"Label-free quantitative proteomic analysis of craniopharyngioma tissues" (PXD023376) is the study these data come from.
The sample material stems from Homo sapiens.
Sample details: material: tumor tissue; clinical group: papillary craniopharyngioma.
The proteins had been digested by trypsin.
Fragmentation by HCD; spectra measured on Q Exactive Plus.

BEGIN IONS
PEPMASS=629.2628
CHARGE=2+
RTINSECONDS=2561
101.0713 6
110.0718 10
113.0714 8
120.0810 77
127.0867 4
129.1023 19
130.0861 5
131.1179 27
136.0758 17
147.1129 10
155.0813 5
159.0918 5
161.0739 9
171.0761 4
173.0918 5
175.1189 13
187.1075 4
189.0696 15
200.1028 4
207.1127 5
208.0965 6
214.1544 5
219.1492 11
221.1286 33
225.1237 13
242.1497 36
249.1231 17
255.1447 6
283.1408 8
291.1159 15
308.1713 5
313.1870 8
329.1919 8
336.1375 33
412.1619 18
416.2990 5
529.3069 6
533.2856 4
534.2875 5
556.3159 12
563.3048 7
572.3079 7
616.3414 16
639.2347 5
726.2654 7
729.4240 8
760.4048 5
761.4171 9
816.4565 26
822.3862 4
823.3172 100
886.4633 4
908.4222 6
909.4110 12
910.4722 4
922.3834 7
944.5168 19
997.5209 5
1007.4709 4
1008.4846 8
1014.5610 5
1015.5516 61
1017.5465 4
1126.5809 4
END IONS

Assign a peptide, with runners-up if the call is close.
GMFVPSC[+57.0215]SGC[+57.0215]R (very strong, 99%)

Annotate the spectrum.
Imm-F (120.0810), a2 (161.0739), y1 (175.1189), b2 (189.0696), b3 (336.1375), y7++ (412.1619), y5 (639.2347), y6 (726.2654), y7 (823.3172), y8 (922.3834)
Another precursor seems to contribute: LQAQSLSTVGPR (2+), giving b2 (242.1497), b3 (313.1870), y3 (329.1919), y5 (529.3069), y6 (616.3414), y7 (729.4240), y8 (816.4565), y9 (944.5168), y10 (1015.5516)